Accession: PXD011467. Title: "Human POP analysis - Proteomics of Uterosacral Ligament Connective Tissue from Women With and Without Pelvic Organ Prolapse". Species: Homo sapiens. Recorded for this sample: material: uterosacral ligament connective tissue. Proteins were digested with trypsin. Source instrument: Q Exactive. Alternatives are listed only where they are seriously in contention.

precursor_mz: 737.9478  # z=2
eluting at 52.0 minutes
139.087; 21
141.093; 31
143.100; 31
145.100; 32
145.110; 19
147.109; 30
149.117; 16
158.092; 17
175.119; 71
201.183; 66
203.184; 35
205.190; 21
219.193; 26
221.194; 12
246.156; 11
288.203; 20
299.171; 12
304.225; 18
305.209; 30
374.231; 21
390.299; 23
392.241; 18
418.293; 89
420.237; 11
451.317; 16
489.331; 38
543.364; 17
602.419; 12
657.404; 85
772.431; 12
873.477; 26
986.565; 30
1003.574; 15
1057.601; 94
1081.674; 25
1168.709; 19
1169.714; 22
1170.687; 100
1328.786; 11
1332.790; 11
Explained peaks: 158.092 [y(1)-NH3] | 175.119 [y(1)] | 246.156 [y(2)] | 299.171 [internal NAL] | 390.299 [a(1)] | 418.293 [b(1)] | 489.331 [b(2)] | 543.364 [y(5)] | 602.419 [b(3)] | 657.404 [y(6)] | 772.431 [y(7)] | 873.477 [y(8)] | 986.565 [y(9)] | 1003.574 [b(7)] | 1057.601 [y(10)]
Best candidate: (itraq8)-IALTDNALIAR
Chance of being right: 0.99
Other contenders: none close
Modified residues: an iTRAQ 8-plex tag on the N-terminus
Formula: C58[13C]7H115N18[15N]O19
Precursor mass error: -0.8 ppm
Intensity explained: 46%
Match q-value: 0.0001
Protein match: Large ribosomal subunit protein uL30 (RPL7, P18124)
Residues: 167-177
Organism: Homo sapiens